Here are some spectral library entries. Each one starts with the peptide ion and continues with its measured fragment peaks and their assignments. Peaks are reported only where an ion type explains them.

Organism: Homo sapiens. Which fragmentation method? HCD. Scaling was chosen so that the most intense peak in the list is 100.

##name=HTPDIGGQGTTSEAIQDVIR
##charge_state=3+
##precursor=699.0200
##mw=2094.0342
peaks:
110.073, 22 <imm(H)>
175.120, 37 <y1>
239.115, 60 <b2>
243.110, 9 <internal GGQ>
288.205, 27 <y2>
339.666, 9 <b7(2+)>
387.275, 27 <y3>
473.725, 22 <b10-H2O(2+)>
502.303, 38 <y4>
524.250, 25 <b11-H2O(2+)>
564.282, 26 <b5>
630.361, 100 <y5>
743.444, 88 <y6>
806.384, 25 <b8>
814.488, 85 <y7>
863.407, 9 <b9>
943.525, 50 <y8>
946.448, 10 <b10-H2O>
964.453, 9 <b10>
1030.557, 54 <y9>
1131.613, 28 <y10>
1289.665, 10 <y12>
How sure: 99%